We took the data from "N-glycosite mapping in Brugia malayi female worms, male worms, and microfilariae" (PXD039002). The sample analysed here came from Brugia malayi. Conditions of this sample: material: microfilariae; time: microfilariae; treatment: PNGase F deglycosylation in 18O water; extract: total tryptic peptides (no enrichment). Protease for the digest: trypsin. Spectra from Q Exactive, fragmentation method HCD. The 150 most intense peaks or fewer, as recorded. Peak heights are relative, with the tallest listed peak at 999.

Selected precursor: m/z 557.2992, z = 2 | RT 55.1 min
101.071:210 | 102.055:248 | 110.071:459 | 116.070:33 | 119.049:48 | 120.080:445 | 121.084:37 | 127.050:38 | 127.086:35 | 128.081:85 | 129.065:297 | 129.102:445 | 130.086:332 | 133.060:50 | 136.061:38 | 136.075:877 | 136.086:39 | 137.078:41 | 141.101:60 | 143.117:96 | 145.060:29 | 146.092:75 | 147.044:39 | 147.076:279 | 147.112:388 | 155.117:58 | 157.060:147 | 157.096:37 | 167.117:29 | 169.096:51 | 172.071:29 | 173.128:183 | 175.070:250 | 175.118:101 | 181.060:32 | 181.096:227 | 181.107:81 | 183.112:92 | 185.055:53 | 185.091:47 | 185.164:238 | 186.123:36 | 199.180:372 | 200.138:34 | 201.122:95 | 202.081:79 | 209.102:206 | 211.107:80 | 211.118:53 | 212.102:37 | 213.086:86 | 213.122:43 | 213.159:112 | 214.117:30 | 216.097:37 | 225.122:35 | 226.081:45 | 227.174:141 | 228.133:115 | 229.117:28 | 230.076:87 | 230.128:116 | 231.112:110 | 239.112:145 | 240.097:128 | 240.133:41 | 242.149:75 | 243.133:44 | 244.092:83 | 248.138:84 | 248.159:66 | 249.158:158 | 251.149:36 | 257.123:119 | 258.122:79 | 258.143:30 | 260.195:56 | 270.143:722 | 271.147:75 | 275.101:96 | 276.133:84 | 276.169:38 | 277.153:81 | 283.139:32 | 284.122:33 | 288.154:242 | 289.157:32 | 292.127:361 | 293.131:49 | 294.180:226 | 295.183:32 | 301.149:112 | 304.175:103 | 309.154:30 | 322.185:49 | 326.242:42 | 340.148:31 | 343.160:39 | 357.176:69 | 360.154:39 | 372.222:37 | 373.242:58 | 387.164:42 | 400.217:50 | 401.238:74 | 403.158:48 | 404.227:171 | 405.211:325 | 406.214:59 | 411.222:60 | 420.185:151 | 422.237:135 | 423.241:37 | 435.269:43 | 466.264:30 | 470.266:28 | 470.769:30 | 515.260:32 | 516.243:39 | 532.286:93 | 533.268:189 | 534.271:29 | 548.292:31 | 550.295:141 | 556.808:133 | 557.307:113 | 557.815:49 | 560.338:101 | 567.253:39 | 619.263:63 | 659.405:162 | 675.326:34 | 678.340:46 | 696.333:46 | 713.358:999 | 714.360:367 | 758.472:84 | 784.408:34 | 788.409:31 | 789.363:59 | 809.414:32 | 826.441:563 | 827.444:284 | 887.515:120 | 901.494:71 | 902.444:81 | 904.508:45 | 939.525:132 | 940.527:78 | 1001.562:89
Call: SSLIYQQFK (prob. 99%)
Mods: none
Elemental formula: C52H80N12O15
Calculated mass: 1112.5866 Da
Mass error: -2.5 ppm
Explained intensity: 59%
Backbone bonds with an ion: 7 of 8
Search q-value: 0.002
Observed mass: 1112.584 Da
Specificity: one end was not made by the enzyme
Residues the ladder does not order: none
Marked peaks:
mz,ion
147.11,y1+
294.18,y2+
422.24,y3+
550.30,y4+
713.36,y5+
826.44,y6+
939.53,y7+
470.27,y7++
175.07,b2+
288.15,b3+
401.24,b4+
129.10,y1-H2O+
130.09,y1-NH3+
276.17,y2-H2O+
277.15,y2-NH3+
404.23,y3-H2O+
405.21,y3-NH3+
532.29,y4-H2O+
533.27,y4-NH3+
696.33,y5-NH3+
809.41,y6-NH3+
157.06,b2-H2O+
270.14,b3-H2O+
675.33,b6-NH3+
147.08,a2+
373.24,a4+
548.29,prec-H2O++
173.13,SL-CO internal
183.11,SL-H2O internal
199.18,LI-CO internal
201.12,SL internal
227.17,LI internal
248.14,QF-CO internal
257.12,QQ internal
276.13,QF internal
292.13,YQ internal
420.19,YQQ internal
567.25,YQQF internal
101.07,Imm-Q
120.08,Imm-F
136.08,Imm-Y
121.08,Imm-F isotope
137.08,Imm-Y isotope
271.15,b3-H2O+ isotope
289.16,b3+ isotope
293.13,YQ internal isotope
295.18,y2+ isotope
406.21,y3-NH3+ isotope
423.24,y3+ isotope
470.77,y7++ isotope
534.27,y4-NH3+ isotope
714.36,y5+ isotope
827.44,y6+ isotope
940.53,y7+ isotope